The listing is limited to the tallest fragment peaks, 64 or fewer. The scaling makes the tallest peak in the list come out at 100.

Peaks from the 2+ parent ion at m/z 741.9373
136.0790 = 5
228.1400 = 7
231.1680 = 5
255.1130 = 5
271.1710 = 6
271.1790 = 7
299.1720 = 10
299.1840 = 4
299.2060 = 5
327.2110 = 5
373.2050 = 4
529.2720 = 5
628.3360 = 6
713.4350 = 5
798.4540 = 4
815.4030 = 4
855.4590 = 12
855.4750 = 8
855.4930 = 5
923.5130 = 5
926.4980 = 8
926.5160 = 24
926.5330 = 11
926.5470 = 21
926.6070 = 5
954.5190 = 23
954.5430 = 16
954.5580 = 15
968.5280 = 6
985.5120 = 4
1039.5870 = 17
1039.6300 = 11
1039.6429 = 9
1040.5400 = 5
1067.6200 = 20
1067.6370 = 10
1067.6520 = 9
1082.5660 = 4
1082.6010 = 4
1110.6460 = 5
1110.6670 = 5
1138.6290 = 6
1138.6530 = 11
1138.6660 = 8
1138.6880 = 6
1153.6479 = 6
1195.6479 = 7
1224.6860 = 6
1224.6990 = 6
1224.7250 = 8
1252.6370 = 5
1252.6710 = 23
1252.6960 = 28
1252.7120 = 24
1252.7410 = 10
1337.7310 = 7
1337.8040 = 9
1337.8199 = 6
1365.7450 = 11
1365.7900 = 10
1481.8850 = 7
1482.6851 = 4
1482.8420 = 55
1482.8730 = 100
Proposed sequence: DRKEVLGGVIAGGLV
Conf.: secure
PTMs: none | Formula: C65H115N19O20 | Theoretical neutral mass: 1481.8566 Da | Precursor mass error: +2.3 ppm | Cleavages seen: 9 of 14 | Species: Homo sapiens | Neutral mass: 1481.860 Da
Labelled peaks:
231.1680 y2
255.1130 b2-NH3
529.2720 b4
628.3360 b5
798.4540 b7
855.4750 b8
926.5470 a9
954.5430 b9
1039.6300 a10
1067.6200 b10
1110.6670 a11
1138.6530 b11
1224.6990 a13
1252.6960 b13
1365.7900 b14

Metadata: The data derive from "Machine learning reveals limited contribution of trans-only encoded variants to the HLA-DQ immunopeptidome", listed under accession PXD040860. The sample originates from Homo sapiens. Sample details: run type: fraction series; strain: IHW09090; material: HLA-homozygous B lymphoblastoid cells; medium: RPMI with 15% fetal bovine serum and sodium pyruvate; extract: HLA-DQ-bound peptides (SPVL3 antibody affinity eluate); fraction: RP-HPLC fraction 23. A protease was not used on the sample before the peptides were measured. Which instrument? TripleTOF 5600.